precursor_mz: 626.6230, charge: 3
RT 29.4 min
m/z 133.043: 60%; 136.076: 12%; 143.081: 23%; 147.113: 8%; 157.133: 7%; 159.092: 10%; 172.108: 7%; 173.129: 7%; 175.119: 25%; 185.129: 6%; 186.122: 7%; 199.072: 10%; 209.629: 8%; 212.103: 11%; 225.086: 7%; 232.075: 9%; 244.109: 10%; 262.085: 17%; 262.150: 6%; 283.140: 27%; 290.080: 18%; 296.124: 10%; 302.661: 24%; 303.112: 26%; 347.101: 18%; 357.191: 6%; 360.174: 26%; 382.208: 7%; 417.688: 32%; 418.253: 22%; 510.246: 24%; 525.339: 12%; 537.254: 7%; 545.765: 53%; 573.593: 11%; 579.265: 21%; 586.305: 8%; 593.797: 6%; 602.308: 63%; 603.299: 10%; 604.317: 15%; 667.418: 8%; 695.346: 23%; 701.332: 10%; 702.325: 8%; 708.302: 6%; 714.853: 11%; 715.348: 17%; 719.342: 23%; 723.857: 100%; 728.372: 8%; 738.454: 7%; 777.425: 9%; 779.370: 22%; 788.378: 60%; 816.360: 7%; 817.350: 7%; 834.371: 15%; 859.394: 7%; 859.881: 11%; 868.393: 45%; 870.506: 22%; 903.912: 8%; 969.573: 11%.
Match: AAC(cam)EGWLAGKDDADRSR
Certainty: almost certain
PTMs: carbamidomethylation on C3
Molecular formula: C76H120N26O28S
Theoretical neutral mass: 1876.8486 Da
Precursor error: -0.8 ppm
Explained intensity: 80%
Backbone bonds with an ion: 14 of 16
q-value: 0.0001
From protein: Pyruvate:ferredoxin oxidoreductase (Moth_0064, Q2RMD6)
Labelled peaks: 133.043 imm. C(cam), 143.081 b2, 157.133 int LA-CO, 159.092 imm. W, 175.119 y1, 185.129 int LA, 186.122 int GK, 209.629 y3(2+), 232.075 int AC(cam), 244.109 int GW, 262.085 int C(cam)E-CO, 262.150 y2, 290.080 int C(cam)E, 302.661 y5(2+), 303.112 b3, 347.101 int C(cam)EG, 357.191 int GWL, 360.174 y6(2+), 417.688 y7(2+), 418.253 y3, 510.246 y9(2+), 537.254 y10-NH3(2+), 545.765 y10(2+), 579.265 y15(3+), 586.305 y5-H2O, 593.797 y11-NH3(2+), 602.308 y11(2+), 604.317 y5, 695.346 y12(2+), 701.332 y6-H2O, 714.853 y13-H2O(2+), 715.348 y13-NH3(2+), 719.342 y6, 723.857 y13(2+), 779.370 y14-H2O(2+), 788.378 y14(2+), 816.360 y7-H2O, 834.371 y7, 859.394 y15-H2O(2+), 859.881 y15-NH3(2+), 868.393 y15(2+), 903.912 y16(2+)

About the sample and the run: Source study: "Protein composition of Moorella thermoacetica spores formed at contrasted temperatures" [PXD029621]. Source species: Moorella thermoacetica ATCC 39073. The sample: strain: ATCC 39073; material: spores; treatment: sporulation at 55 °C; medium: meat liver agar; extract: total spore protein extract. enzyme=trypsin. Acquisition details: instrument Exactive Plus, fragmentation HCD.